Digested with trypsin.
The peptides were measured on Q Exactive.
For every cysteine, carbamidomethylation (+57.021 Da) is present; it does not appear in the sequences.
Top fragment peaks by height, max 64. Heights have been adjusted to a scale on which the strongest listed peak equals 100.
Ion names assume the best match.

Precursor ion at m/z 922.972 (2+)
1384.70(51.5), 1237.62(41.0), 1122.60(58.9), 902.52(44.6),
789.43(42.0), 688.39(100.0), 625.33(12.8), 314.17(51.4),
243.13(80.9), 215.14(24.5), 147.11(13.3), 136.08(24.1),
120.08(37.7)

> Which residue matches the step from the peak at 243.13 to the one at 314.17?
The gap comes to 71.04. The residue that fits is alanine (A), residue mass 71.04.

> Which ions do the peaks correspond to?
Imm-F 120.08 | Imm-Y 136.08 | y1 147.11 | a2 215.14 | b2 243.13 | b3 314.17 | y6 688.39 | y7 789.43 | y8 902.52 | y10 1122.60 | y12 1384.70

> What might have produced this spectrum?
LEAFFDGYITPETTIK
Match probability: 0.99